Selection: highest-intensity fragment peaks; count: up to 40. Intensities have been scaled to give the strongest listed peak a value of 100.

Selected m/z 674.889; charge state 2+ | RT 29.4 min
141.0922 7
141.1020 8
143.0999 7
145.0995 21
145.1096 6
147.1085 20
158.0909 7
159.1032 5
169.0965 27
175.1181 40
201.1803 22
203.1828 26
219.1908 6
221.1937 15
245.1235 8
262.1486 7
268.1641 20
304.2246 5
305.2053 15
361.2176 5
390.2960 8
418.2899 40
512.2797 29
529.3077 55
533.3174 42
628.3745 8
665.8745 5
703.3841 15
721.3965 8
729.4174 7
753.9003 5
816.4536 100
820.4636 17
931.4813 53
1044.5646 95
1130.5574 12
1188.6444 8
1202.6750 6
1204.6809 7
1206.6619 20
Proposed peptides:
* [iTRAQ8plex]-IDSTVPAVSR | very strong
Modified residues: an iTRAQ 8-plex tag on the N-terminus | Molecular formula: C51[13C]7H101N16[15N]O19 | Intensity explained: 62% | Cleavages seen: 8 of 9 | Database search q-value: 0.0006 | Species: Trichinella pseudospiralis | Precursor neutral mass: 1347.763 Da
Peak annotations:
m/z 141.1020: int PA-CO
m/z 158.0909: y1-NH3
m/z 169.0965: int PA
m/z 175.1181: y1
m/z 245.1235: y2-NH3
m/z 262.1486: y2
m/z 268.1641: int VPA
m/z 361.2176: y3
m/z 390.2960: a1
m/z 418.2899: b1
m/z 512.2797: y5-NH3
m/z 529.3077: y5
m/z 533.3174: b2
m/z 628.3745: y6
m/z 665.8745: p-H2O^2+
m/z 703.3841: b4-H2O
m/z 721.3965: b4
m/z 729.4174: y7
m/z 816.4536: y8
m/z 820.4636: b5
m/z 931.4813: y9

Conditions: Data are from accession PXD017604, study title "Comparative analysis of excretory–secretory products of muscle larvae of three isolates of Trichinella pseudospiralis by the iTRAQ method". Derived from Trichinella pseudospiralis. Sample conditions: material: excretory-secretory products of muscle larvae; time: muscle larva stage; isolates mixed: USA, Australia, Russia (2 channels each). Protease used: trypsin. Measured on Q Exactive.